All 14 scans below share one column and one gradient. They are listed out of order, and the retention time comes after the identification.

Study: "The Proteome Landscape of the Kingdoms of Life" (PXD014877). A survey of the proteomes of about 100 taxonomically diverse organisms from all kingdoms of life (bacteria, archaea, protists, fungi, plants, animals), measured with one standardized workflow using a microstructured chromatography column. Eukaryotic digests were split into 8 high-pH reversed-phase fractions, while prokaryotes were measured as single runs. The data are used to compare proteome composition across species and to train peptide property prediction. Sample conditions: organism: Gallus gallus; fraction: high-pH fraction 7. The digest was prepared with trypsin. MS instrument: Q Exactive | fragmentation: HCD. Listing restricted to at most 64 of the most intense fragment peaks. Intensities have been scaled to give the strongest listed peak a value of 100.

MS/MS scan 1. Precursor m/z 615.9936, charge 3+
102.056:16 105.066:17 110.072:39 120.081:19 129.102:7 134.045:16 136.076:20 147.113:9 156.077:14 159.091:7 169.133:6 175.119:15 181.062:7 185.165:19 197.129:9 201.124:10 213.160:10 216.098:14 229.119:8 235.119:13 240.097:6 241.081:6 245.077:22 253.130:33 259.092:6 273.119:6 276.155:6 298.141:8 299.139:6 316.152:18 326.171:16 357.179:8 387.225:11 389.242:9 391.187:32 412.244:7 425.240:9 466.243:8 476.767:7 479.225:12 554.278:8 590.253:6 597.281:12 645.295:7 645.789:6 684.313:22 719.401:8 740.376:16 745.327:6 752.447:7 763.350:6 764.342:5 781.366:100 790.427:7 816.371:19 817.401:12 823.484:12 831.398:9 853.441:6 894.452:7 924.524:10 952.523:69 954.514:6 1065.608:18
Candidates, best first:
1) VLTRPNAAELPSMYQR	0.99
Peaks accounted for:
102.06 imm E
136.08 imm Y
175.12 y1
185.17 a2
213.16 b2
391.19 y6(2+)
412.24 b8(2+)
466.24 y3
476.77 b9(2+)
597.28 y4
684.31 y5
752.45 b7
763.35 y6-18
764.34 y6-17
781.37 y6
817.40 y14(2+)
823.48 b8
894.45 y7
924.52 a9
952.52 b9
1065.61 b10
Recorded at 100.5 min

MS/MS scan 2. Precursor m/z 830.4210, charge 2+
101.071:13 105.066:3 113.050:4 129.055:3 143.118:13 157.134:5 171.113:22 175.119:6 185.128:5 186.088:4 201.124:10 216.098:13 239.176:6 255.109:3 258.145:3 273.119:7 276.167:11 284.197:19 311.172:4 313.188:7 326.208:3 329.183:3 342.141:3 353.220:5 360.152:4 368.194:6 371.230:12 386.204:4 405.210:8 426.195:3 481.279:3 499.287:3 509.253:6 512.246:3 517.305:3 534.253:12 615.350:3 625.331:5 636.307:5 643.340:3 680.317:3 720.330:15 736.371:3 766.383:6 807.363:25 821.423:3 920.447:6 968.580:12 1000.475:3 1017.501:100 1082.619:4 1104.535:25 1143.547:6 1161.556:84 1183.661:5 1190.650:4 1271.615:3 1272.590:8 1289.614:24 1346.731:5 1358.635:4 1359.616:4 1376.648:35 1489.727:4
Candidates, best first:
1) GLLSQGSPLSWEETR	0.99
Peaks accounted for:
101.07 imm Q
143.12 a2
171.11 b2
175.12 y1
186.09 int QG
201.12 int LS
216.10 int SQ
255.11 int SQG-18
273.12 int SQG
276.17 y2
284.20 b3
311.17 int LSQ-18
329.18 int LSQ
353.22 b4-18
360.15 int SQGS
371.23 b4
386.20 int LSQG
405.21 y3
481.28 b5-18
499.29 b5
509.25 y8(2+)
534.25 y4
615.35 a7
625.33 b7-18
636.31 y11-18(2+)
643.34 b7
680.32 y12-17(2+)
720.33 y5
807.36 y6
821.42 p-18(2+)
920.45 y7
1000.48 y8-17
1017.50 y8
1104.54 y9
1143.55 y10-18
1161.56 y10
1272.59 y11-17
1289.61 y11
1358.64 y12-18
1359.62 y12-17
1376.65 y12
1489.73 y13
Recorded at 139.4 min

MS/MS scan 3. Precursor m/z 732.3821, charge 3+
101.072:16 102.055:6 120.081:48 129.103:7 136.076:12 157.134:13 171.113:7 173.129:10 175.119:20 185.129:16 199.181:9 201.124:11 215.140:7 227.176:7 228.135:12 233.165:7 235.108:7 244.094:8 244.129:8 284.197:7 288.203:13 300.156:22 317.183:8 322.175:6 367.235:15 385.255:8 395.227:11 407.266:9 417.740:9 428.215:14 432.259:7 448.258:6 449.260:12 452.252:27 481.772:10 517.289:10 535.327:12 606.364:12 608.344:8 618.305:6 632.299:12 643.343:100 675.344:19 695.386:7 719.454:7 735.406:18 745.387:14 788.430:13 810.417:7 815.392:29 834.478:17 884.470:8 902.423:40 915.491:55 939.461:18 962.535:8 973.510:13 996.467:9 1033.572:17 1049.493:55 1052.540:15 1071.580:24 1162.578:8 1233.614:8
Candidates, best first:
1) LADQPPLVQAIFSGDPEEIR	0.99
Peaks accounted for:
101.07 imm Q
102.06 imm E
120.08 imm F
157.13 a2
175.12 y1
185.13 b2
228.14 int VQ
235.11 int FS
244.09 int DQ
288.20 y2
300.16 b3
322.18 y5(2+)
407.27 int PPLV
428.22 b4
535.33 int PPLVQ
606.36 int PPLVQA
643.34 y5
735.41 b7
815.39 y7
834.48 b8
884.47 y16(2+)
902.42 y8
962.54 b9
1033.57 b10
1049.49 y9
1162.58 y10
1233.61 y11
Probable co-eluting peptide: IGELLEDFYPIR (2+), giving b2 171.11, y3 385.26, y5 695.39, y6 810.42, y7 939.46, y8 1052.54
Recorded at 174.5 min

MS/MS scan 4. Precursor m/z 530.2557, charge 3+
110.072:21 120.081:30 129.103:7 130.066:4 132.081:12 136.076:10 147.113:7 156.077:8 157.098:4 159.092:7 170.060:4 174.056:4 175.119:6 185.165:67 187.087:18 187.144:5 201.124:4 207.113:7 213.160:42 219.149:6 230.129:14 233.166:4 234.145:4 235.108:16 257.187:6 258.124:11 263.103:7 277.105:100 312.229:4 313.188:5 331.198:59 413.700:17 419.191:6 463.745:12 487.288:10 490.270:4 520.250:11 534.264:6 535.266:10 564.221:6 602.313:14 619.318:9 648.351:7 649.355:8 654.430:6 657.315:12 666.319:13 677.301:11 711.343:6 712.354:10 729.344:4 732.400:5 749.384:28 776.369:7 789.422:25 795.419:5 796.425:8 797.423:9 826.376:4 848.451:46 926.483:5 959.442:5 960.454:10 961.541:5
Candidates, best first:
1) AWEEFHGLVNSSGR	0.98
Peaks accounted for:
110.07 imm H
120.08 imm F
159.09 imm W
175.12 y1
230.13 a2
258.12 b2
463.75 y9(2+)
520.25 y5
619.32 y6
657.32 y12-18(2+)
666.32 y12(2+)
732.40 y7
789.42 y8
926.48 y9
Recorded at 104.3 min

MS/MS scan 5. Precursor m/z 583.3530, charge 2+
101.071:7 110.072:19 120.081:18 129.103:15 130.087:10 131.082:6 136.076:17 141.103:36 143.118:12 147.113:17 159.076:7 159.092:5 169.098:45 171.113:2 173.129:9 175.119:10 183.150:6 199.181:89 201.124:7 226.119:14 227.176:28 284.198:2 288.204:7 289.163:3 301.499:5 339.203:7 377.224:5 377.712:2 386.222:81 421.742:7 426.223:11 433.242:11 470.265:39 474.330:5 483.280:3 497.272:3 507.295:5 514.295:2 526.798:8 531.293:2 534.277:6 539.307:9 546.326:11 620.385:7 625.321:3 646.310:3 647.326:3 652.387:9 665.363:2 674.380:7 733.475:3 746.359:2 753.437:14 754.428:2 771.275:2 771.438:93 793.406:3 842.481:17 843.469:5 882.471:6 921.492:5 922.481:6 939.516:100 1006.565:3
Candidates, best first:
1) ILPAPQISAQK	0.99
Peaks accounted for:
101.07 imm Q
129.10 y1-18
130.09 y1-17
131.08 int SA-28
141.10 int PA-28
147.11 y1
159.08 int SA
169.10 int PA
173.13 int IS-28
199.18 a2
201.12 int IS
226.12 int PQ
227.18 b2
339.20 int PQI
377.71 y7-17(2+)
386.22 y7(2+)
421.74 y8(2+)
433.24 y4
470.27 y9(2+)
497.27 int PQISA
507.30 int PAPQI
546.33 y5
620.39 b6
674.38 y6
733.48 b7
753.44 y7-18
771.44 y7
842.48 y8
939.52 y9
Recorded at 85.0 min

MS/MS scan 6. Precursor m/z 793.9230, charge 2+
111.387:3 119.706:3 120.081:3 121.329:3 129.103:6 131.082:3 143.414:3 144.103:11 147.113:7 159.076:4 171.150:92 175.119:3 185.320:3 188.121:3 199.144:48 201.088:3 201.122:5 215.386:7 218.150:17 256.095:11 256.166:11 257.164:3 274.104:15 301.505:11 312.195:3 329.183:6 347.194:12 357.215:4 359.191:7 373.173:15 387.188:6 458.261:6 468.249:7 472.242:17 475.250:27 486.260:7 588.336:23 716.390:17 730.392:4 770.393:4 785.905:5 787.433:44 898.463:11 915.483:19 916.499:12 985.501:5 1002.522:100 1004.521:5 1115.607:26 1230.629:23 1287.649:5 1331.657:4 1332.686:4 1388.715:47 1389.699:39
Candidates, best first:
1) VVGTDISQAQIQEAK	0.99
Peaks accounted for:
129.10 y1-18
131.08 int GT-28
147.11 y1
159.08 int GT
171.15 a2
199.14 b2
201.09 int EA
201.12 y2-17
218.15 y2
256.10 int GTD-18
256.17 b3
274.10 int GTD
329.18 y3-18
347.19 y3
357.22 b4
373.17 int VGTD
387.19 int GTDI
472.24 b5
475.25 y4
588.34 y5
716.39 y6
787.43 y7
898.46 y8-17
915.48 y8
985.50 y9-17
1002.52 y9
1115.61 y10
1230.63 y11
1388.72 y13
Recorded at 79.4 min

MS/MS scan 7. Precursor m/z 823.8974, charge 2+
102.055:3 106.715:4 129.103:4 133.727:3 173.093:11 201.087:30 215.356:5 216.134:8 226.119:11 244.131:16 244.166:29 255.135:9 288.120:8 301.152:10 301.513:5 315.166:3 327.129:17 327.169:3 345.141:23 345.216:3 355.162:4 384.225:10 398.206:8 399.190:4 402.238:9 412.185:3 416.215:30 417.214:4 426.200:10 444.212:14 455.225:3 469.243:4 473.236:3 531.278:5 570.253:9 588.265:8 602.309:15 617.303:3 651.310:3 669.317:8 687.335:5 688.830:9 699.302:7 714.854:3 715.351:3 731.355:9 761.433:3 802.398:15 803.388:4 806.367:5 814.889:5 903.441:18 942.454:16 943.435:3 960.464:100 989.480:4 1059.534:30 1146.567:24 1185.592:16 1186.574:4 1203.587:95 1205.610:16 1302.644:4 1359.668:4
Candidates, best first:
1) AESGVGSVGTAEAEGTPK	0.99
Peaks accounted for:
102.06 imm E
129.10 y1-18
173.09 a2
201.09 b2
226.12 int SGV-18
244.13 int SGV
244.17 y2
288.12 b3
301.15 int SGVG
327.13 b4-18
345.14 b4
345.22 y3
384.23 y4-18
402.24 y4
416.22 a5
426.20 b5-18
444.21 b5
531.28 y5
570.25 b7-18
588.27 b7
602.31 y6
669.32 b8-18
687.34 b8
714.85 y16-18(2+)
715.35 y16-17(2+)
731.36 y7
802.40 y8
814.89 p-18(2+)
903.44 y9
942.45 y10-18
943.44 y10-17
960.46 y10
1059.53 y11
1146.57 y12
1185.59 y13-18
1186.57 y13-17
1203.59 y13
1302.64 y14
1359.67 y15
Recorded at 59.1 min

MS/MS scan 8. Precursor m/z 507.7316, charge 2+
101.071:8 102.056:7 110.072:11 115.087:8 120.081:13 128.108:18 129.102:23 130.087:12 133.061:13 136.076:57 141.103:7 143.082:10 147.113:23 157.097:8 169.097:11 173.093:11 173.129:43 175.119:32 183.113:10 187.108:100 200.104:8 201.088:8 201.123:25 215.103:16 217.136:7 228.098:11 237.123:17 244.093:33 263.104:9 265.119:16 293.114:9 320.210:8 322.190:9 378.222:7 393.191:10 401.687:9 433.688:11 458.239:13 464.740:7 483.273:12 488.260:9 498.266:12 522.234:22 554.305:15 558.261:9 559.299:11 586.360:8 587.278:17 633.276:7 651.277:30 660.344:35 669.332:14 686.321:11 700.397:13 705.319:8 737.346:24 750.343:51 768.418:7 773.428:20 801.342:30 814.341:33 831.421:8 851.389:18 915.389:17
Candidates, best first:
1) VTYEEAM(ox)R	0.99
Peaks accounted for:
102.06 imm E
136.08 imm Y
173.13 a2
175.12 y1
183.11 b2-18
201.12 b2
393.19 y3
458.24 y4-64
522.23 y4
587.28 y5-64
651.28 y5
750.34 y6-64
814.34 y6
851.39 y7-64
915.39 y7
Recorded at 31.7 min

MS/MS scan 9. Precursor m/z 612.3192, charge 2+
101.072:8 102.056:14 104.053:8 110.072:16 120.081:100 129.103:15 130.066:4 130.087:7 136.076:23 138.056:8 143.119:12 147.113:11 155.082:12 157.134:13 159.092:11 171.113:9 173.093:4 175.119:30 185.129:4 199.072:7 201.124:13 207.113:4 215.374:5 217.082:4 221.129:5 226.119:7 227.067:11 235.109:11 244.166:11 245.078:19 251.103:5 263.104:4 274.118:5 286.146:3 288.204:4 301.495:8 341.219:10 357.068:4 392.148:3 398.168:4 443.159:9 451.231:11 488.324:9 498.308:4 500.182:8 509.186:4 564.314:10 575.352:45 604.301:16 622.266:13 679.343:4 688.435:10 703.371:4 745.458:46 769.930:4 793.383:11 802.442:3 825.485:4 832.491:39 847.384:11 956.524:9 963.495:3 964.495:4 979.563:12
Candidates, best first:
1) EDFSGLSSLLR	0.99
Peaks accounted for:
102.06 a1
120.08 imm F
143.12 int GL-28
171.11 int GL
175.12 y1
201.12 int LS
207.11 int FS-28
217.08 a2
227.07 b2-18
235.11 int FS
245.08 b2
263.10 int DF
288.20 y2
392.15 b3
488.32 y4
575.35 y5
688.44 y6
745.46 y7
832.49 y8
979.56 y9
Recorded at 159.6 min

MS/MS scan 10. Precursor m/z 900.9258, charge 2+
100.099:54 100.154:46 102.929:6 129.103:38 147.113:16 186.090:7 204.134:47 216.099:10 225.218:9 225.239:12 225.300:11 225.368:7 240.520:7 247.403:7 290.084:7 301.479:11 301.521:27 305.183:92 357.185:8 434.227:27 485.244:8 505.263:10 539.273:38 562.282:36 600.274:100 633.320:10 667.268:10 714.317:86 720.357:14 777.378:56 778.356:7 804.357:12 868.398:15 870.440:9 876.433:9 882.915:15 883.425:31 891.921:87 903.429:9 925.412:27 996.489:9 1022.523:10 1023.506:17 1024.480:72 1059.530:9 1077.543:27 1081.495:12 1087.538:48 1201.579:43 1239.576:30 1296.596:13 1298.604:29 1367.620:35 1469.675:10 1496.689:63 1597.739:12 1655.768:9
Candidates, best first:
1) RAEQDNPGGVGSAGAETGK	0.99
Peaks accounted for:
129.10 y1-18
147.11 y1
204.13 y2
216.10 int GSA
305.18 y3
357.19 b3
434.23 y4
485.24 b4
505.26 y5
562.28 y6
600.27 b5
633.32 y7
714.32 b6
720.36 y8
777.38 y9
778.36 y17-18(2+)
868.40 b8
876.43 y10
891.92 p-18(2+)
925.41 b9
996.49 a10
1024.48 b10
1081.50 b11
1087.54 y13
1201.58 y14
1239.58 b13
1296.60 b14
1298.60 y15-18
1367.62 b15
1496.69 b16
1597.74 b17
Recorded at 31.2 min

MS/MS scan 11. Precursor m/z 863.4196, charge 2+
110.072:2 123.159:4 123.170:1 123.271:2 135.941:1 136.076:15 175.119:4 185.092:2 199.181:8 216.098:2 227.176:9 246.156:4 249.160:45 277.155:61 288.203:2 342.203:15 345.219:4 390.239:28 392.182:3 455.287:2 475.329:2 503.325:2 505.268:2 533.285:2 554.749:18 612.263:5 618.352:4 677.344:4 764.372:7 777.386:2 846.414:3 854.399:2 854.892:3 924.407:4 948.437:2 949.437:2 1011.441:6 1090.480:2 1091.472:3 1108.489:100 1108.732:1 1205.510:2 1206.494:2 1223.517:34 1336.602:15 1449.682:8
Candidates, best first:
1) YILLDPSC(cam)SGSGMVAR	0.99
Peaks accounted for:
136.08 imm Y
175.12 y1
185.09 int PS
199.18 int IL-28
227.18 int IL
246.16 y2
249.16 a2
277.16 b2
342.20 int LLD
390.24 b3
455.29 int ILLD
475.33 a4
503.33 b4
533.29 y5
554.75 y11(2+)
612.26 y12(2+)
618.35 b5
677.34 y7
764.37 y8
924.41 y9
1011.44 y10
1090.48 y11-18
1091.47 y11-17
1108.49 y11
1205.51 y12-18
1206.49 y12-17
1223.52 y12
1336.60 y13
1449.68 y14
Recorded at 127.5 min

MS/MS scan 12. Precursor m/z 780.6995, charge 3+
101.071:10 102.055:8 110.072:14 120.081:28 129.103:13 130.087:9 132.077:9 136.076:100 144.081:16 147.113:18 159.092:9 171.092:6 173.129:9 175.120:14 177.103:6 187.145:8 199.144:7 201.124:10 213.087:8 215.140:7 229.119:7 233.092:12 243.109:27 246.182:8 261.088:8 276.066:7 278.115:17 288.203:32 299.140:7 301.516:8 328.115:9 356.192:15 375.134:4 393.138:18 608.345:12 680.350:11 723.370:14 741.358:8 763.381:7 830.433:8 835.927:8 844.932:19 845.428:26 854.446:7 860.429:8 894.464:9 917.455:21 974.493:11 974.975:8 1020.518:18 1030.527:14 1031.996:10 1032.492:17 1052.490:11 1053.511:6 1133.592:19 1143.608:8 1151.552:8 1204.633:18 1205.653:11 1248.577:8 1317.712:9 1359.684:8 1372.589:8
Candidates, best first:
1) YNDC(cam)VESLSELLGHDSFQVK	0.99
Peaks accounted for:
101.07 imm Q
102.06 imm E
110.07 imm H
120.08 imm F
129.10 y1-18
130.09 y1-17
136.08 imm Y
147.11 y1
173.13 int SL-28
201.12 int SL
229.12 int VE
246.18 y2
261.09 b2-17
276.07 int DC(cam)
278.12 b2
375.13 b3-18
393.14 b3
608.35 y5
680.35 y12(2+)
723.37 y6
835.93 y15-18(2+)
844.93 y15(2+)
845.43 y15(2+) isotope
860.43 y7
894.46 y16(2+)
917.46 y8
974.49 y17(2+)
1030.53 y9
1032.00 y18(2+)
1032.49 y18(2+) isotope
1143.61 y10
1359.68 y12
Recorded at 170.9 min

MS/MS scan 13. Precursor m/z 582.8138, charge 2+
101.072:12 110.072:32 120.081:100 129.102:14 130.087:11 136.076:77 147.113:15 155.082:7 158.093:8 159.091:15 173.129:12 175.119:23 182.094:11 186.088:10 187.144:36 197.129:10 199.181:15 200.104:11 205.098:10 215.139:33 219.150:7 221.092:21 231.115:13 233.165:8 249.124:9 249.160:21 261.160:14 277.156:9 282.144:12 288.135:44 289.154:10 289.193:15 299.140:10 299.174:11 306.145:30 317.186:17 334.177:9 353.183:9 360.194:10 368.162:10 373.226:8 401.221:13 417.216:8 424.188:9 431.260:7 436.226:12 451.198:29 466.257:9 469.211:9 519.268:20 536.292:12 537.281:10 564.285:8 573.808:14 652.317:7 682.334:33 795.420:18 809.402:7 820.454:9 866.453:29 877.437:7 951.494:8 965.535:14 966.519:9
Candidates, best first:
1) QAVALYAAAMR	0.99
Peaks accounted for:
101.07 a1
136.08 imm Y
158.09 y1-17
175.12 y1
182.09 b2-18
200.10 b2
282.14 b3-17
299.17 b3
306.15 int YAA
353.18 b4-17
466.26 b5-17
519.27 y5
573.81 p-18(2+)
682.33 y6
795.42 y7
866.45 y8
965.54 y9
Recorded at 100.0 min

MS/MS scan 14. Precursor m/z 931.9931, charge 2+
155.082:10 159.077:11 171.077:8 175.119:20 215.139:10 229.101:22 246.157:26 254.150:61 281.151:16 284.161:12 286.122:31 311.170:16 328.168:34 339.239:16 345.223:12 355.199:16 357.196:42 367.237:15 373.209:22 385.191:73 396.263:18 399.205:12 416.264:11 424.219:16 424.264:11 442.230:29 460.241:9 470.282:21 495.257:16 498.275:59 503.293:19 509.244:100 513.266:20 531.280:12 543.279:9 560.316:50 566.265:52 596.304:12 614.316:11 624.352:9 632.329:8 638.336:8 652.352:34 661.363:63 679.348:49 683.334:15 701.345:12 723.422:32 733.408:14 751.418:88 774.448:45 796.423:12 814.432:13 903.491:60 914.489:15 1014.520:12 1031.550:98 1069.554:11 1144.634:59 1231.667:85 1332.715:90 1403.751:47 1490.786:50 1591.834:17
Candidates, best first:
1) ASLTSATSLQELTGSAVAR	0.99
Peaks accounted for:
159.08 b2
175.12 y1
215.14 int LT
246.16 y2
254.15 b3-18
345.22 y3
355.20 b4-18
373.21 b4
416.26 y4
442.23 b5-18
460.24 b5
503.29 y5
513.27 b6-18
531.28 b6
560.32 y6
614.32 b7-18
632.33 b7
661.36 y7
701.35 b8-18
774.45 y8
796.42 y16(2+)
814.43 b9-18
903.49 y9
1014.52 y10-17
1031.55 y10
1144.63 y11
1231.67 y12
1332.72 y13
1403.75 y14
1490.79 y15
1591.83 y16
Recorded at 137.0 min